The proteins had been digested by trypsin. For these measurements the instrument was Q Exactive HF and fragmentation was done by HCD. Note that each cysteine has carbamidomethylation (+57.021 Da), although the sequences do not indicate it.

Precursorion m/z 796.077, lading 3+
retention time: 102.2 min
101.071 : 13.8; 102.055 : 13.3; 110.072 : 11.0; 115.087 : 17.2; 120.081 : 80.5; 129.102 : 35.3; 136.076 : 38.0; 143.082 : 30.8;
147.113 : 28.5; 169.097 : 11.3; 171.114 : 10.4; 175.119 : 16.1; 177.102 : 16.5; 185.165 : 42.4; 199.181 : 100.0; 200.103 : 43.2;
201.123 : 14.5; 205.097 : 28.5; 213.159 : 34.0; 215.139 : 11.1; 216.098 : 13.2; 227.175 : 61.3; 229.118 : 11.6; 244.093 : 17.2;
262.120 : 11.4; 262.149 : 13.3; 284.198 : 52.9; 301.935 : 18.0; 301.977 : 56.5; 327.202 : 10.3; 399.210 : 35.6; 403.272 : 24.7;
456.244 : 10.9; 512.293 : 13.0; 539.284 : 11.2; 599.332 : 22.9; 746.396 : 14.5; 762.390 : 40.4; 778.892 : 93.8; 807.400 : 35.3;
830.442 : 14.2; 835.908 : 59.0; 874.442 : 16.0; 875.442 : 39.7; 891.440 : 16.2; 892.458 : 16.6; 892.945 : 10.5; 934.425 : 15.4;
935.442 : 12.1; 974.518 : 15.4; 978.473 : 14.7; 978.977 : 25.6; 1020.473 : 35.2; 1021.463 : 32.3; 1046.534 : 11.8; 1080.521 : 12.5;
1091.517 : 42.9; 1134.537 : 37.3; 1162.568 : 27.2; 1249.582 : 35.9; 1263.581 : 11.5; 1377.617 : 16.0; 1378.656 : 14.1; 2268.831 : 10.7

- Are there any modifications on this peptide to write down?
  Modifications to report: none.

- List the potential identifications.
  1. LLGFGDLGGPPLSAAEEYSLHSR (secure, 99%)

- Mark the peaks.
  y1+ = 175.119; y2+ = 262.149; y3+ = 399.210; y4+ = 512.293; y5+ = 599.332; y6+ = 762.390; y7+ = 891.440; y8+ = 1020.473; y9+ = 1091.517; y10+ = 1162.568; y11+ = 1249.582; y14++ = 778.892; y15++ = 807.400; y16++ = 835.908; y17++ = 892.458; y19++ = 978.473; y21++ = 1080.521; b2+ = 227.175; b3+ = 284.198; b9+ = 830.442; a2+ = 199.181; int. AA-CO = 115.087; int. AA = 143.082; int. LG = 171.114; int. GF-CO = 177.102; int. LS = 201.123; int. GF = 205.097; int. DL = 229.118; int. GFG = 262.120; imm(E) = 102.055; imm(H) = 110.072; imm(F) = 120.081; imm(Y) = 136.076; y19++ isotope = 978.977

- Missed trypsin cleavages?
  Missed sites: 0.